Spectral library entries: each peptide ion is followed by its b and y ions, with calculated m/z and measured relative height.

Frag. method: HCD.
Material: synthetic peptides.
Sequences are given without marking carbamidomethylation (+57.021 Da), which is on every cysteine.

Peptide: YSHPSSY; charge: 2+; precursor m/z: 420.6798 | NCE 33
182.081;1.000 y1
251.103;0.170 b2
269.113;0.240 y2
286.627;0.030 b5++
356.145;0.040 y3
388.162;0.740 b3
453.198;0.340 y4
485.214;0.040 b4
572.246;0.120 b5
659.278;0.120 b6
677.289;0.120 y6

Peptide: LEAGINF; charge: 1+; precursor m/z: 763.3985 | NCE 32
166.086;0.070 y1
243.134;0.670 b2
280.129;0.630 y2
314.171;0.240 b3
371.193;1.000 b4
393.213;0.070 y3
484.277;0.150 b5
521.272;0.070 y5
598.320;0.040 b6

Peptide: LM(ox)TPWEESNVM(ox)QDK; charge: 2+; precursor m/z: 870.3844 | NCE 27
147.113;0.050 y1
261.127;0.980 b2
262.140;0.110 y2
362.174;0.880 b3
390.198;0.100 y3
537.234;0.270 y4
636.302;0.080 y5
641.274;0.080 y10++
645.307;0.040 b5
689.801;0.880 y11++
740.325;0.840 y12++
750.345;0.100 y6
774.349;0.050 b6
813.842;0.040 y13++
837.377;0.280 y7
903.392;0.030 b7
966.420;0.280 y8
990.424;0.010 b8
1095.462;0.260 y9
1104.467;0.010 b9
1203.535;0.040 b10
1281.542;0.150 y10
1350.570;0.010 b11
1378.594;1.000 y11
1479.642;0.380 y12